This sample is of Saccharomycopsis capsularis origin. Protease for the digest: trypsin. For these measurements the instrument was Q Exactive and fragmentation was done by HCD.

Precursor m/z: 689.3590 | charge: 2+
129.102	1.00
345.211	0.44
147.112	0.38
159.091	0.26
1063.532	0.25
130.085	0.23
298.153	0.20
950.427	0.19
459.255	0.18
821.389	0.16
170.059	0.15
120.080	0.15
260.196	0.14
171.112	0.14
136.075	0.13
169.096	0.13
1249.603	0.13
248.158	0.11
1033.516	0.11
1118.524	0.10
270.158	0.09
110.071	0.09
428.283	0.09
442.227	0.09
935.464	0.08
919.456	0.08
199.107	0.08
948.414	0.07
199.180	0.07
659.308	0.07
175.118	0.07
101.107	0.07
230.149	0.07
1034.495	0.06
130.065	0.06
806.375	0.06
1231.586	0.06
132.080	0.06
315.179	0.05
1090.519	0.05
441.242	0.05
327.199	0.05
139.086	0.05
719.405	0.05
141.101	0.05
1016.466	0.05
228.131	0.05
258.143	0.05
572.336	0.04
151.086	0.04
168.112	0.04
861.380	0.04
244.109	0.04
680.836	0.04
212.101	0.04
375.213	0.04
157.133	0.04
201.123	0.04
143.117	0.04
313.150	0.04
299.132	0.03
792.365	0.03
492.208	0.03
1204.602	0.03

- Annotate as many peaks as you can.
  a1 at 101.107; imm F at 120.080; y1-H2O at 129.102; y1-NH3 at 130.085; y1 at 147.112; imm W at 159.091; internal-PT-CO at 171.112; internal-PT at 199.107; internal-NP at 212.101; internal-IN at 228.131; y2-H2O at 230.149; y2 at 248.158; b2-NH3 at 298.153; internal-NPT at 313.150; b2 at 315.179; y3-H2O at 327.199; y3 at 345.211; y4-H2O at 441.242; y4-NH3 at 442.227; y4 at 459.255; y5 at 572.336; b6 at 659.308; p-NH3 2+ at 680.836; y6 at 719.405; b7 at 806.375; b8 at 919.456; y8 at 935.464; b9-NH3 at 1016.466; b9 at 1033.516; y10 at 1063.532; b11 at 1231.586; y11 at 1249.603

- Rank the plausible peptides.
  KWGATDFINPTK (very strong, 99%)

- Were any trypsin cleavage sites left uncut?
  Missed after K1; count 1.